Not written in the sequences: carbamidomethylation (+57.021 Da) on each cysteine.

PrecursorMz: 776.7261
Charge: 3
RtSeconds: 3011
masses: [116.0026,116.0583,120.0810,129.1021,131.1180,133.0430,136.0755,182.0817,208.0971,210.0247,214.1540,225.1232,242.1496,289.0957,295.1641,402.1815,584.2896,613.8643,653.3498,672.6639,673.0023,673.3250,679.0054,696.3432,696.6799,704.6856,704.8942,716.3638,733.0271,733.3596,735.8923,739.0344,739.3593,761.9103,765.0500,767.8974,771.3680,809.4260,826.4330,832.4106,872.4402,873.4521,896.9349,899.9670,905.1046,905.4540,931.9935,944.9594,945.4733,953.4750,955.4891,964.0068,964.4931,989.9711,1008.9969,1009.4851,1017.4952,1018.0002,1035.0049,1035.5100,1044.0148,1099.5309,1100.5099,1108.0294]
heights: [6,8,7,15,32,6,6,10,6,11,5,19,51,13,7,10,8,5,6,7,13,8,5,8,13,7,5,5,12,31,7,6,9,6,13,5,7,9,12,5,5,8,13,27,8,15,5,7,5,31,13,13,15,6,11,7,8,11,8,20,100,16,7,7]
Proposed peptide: IQCQFEDLNKRKDTKEIY
Reliability: confident
Also possible: none close
Modifications: only the fixed ones; Molecular formula: C101H162N28O33S; Mass error: -0.6 ppm; Matched intensity: 53%; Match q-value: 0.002; Source protein: Guanine nucleotide-binding protein G(i) subunit alpha-1 (GNAI1, P63096); Species: Homo sapiens
What each peak is: 120.0810 -> imm F; 133.0430 -> imm C(cam); 136.0755 -> imm Y; 182.0817 -> y1; 214.1540 -> a2; 225.1232 -> b2-17; 242.1496 -> b2; 289.0957 -> internal-QC; 295.1641 -> y2; 402.1815 -> b3; 653.3498 -> y5; 696.3432 -> y16(3+); 696.6799 -> y16(3+) isotope; 739.0344 -> y17(3+); 761.9103 -> y12(2+); 826.4330 -> y13(2+); 899.9670 -> y14(2+); 955.4891 -> y15-17(2+); 964.0068 -> y15(2+); 1008.9969 -> b16-17(2+); 1017.4952 -> b16(2+); 1018.0002 -> b16(2+) isotope; 1035.0049 -> y16-18(2+); 1035.5100 -> y16-17(2+); 1044.0148 -> y16(2+); 1099.5309 -> y17-17(2+); 1108.0294 -> y17(2+)

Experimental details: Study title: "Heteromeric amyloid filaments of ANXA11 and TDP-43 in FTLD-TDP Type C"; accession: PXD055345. The biological material was derived from Homo sapiens. Sarkosyl-insoluble filaments, HFIP disassembly, urea, reduction/alkylation, chymotrypsin digestion, STAGE-tip fractionation (5-60% MeCN), nanoLC C18, Q Exactive Plus, DDA top15. The sample: material: prefrontal cortex, sarkosyl-insoluble filament extract; clinical group: FTLD-TDP type C; extract: sarkosyl-insoluble, chymotrypsin digest; fraction: 4. Proteolytic enzyme: chymotrypsin. The mass spectrometer used was Q Exactive Plus, with HCD as the fragmentation method.